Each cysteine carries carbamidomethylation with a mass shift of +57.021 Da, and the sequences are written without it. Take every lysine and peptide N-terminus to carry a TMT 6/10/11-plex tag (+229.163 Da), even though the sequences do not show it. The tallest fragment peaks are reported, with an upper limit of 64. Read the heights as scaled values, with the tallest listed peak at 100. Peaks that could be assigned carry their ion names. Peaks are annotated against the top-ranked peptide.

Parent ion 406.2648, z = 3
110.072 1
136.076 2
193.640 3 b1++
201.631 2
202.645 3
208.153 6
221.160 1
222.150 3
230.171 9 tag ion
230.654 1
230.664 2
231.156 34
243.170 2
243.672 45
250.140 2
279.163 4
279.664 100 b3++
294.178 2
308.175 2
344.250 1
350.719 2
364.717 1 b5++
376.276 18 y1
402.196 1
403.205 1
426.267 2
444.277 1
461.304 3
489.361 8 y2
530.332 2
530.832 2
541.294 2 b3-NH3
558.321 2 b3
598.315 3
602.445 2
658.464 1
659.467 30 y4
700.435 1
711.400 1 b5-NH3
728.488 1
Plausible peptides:
#1 RDGVALK | likely, 65%
#2 RGDVALK | unlikely, 15%
#3 something else | unlikely, 20%
These differ by one swap of neighbours.
Precursor neutral mass: 1215.773 Da

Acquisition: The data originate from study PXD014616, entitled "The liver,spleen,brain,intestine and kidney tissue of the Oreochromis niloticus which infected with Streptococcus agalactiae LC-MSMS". The sample is from Oreochromis niloticus niloticus. Experimental condition: fraction: 5. The protease here was trypsin. Acquired on Q Exactive with HCD.